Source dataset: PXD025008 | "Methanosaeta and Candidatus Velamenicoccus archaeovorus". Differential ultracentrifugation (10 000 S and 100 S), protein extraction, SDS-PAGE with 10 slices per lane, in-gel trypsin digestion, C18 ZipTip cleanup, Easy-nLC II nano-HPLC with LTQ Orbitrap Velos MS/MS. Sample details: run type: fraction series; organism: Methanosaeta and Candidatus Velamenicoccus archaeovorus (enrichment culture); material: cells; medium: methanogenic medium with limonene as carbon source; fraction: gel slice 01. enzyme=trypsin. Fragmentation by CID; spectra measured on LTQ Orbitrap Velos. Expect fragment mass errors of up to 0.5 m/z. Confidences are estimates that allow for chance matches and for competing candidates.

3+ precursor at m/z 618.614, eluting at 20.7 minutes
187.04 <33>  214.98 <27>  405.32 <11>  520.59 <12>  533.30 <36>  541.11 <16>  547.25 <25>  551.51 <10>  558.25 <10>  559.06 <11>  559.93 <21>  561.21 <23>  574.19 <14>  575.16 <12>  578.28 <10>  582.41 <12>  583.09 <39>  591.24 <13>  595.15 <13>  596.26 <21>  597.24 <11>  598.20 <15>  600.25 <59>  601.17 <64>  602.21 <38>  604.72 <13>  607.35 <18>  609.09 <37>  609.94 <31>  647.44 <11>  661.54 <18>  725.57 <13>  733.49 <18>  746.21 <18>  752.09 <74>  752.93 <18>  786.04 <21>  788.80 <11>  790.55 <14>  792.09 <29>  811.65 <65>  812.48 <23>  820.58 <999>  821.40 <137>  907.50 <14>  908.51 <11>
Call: TIGGSRDDM[+15.9949]GDSIQETR
Est. probability: 0.90
Modifications: oxidation on M9
Molecular formula: C71H120N24O32S
Calculated mass: 1852.8221 Da
Explained intensity: 53%
Backbone bonds with an ion: 4 of 16
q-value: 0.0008
Assigned peaks:
a2: 187.04
b2: 214.98
y4: 533.30
b11²⁺: 561.21
y14²⁺: 792.09
y15²⁺: 820.58